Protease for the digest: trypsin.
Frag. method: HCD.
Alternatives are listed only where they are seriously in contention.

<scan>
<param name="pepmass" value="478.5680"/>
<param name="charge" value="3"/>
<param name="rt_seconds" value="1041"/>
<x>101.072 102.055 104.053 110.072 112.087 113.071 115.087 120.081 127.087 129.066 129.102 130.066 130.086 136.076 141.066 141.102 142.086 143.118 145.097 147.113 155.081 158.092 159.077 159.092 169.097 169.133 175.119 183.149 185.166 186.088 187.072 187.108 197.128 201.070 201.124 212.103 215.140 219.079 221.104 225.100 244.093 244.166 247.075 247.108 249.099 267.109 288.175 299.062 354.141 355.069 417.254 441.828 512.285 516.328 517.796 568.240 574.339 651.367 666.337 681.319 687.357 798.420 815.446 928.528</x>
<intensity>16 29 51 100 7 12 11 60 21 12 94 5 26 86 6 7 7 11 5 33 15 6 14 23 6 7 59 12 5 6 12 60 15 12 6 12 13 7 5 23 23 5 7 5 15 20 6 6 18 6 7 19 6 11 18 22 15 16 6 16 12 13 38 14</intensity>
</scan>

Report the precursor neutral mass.
Using (m/z − 1.00728) × 3, the mass is 1432.682 Da.

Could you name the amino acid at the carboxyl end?
K = lysine.

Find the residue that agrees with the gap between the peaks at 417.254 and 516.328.
The gap comes to 99.074. The residue that fits is valine (V), residue mass 99.068.

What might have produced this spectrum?
MDAGMIGNQVNRK
Confidence: 90%

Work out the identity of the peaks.
101.072 [immonium Q] | 104.053 [immonium M] | 112.087 [immonium R-NH3] | 129.102 [y1-H2O] | 130.086 [y1-NH3] | 147.113 [y1] | 219.079 [a2] | 247.075 [b2] | 417.254 [y3] | 516.328 [y4] | 798.420 [y7-NH3] | 815.446 [y7] | 928.528 [y8]

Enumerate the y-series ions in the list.
y1, y3, y4, y7 and y8.

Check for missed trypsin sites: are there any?
missed=1; after R12.

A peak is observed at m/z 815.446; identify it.
At m/z 815.446: y7, corresponding to the last 7 residues (GNQVNRK), charge 1+.